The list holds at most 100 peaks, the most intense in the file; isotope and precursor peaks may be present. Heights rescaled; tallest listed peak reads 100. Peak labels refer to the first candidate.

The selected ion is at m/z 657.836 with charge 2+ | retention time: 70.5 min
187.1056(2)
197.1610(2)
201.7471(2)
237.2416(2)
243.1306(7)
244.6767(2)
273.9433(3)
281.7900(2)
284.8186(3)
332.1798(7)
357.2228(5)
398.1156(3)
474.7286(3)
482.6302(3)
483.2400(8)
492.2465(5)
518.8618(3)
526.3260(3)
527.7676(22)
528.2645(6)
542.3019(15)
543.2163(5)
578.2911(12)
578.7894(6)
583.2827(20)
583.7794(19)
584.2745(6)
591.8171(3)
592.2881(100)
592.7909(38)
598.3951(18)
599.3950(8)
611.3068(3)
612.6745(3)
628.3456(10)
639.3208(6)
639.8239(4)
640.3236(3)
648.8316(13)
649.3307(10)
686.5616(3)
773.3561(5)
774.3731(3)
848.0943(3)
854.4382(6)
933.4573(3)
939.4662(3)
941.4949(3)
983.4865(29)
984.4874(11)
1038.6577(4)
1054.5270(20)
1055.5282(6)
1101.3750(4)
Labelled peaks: y3 +AEL = 332.1798 | y7 = 773.3561 | b3 +RSL = 357.2228 | b5 +GQ = 542.3019 | b8 +NPT = 854.4382 | b9 +E = 983.4865 | b9 2+ = 492.2465 | b10 +A = 1054.5270 | b10 2+ = 527.7676 | b11 2+ +E = 592.2881 | y2-H2O = 243.1306 | b6-NH3 = 639.3208 | b9-H2O 2+ = 483.2400 | b11-H2O 2+ = 583.2827 | p-H2O 2+ = 648.8316 | b10 2+ M+1 = 528.2645 | b11-H2O 2+ M+1 = 583.7794 | b11 2+ M+1 = 592.7909 | b6-NH3 M+1 = 640.3236 | p-H2O 2+ M+1 = 649.3307 | b9 M+1 = 984.4874 | b10 M+1 = 1055.5282
Sequence: RSLGQNPTEAEL
Probability: 95%

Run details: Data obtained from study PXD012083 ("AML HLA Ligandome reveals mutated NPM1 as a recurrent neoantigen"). Organism(s): Homo sapiens. Cell lysis, HLA class I capture with W6/32 or HLA-DR capture with L243 on Protein A Sepharose, acetic acid elution, MWCO filtration, C18 StageTip desalting; nanoLC-MS/MS on in-house C18 columns, Orbitrap Elite (patients) or Fusion Lumos (cell lines). Experimental condition: material: peripheral blood mononuclear cells; clinical group: acute myeloid leukemia; extract: HLA-bound peptides (immunoprecipitation). Protease: none. Fragmentation: CID.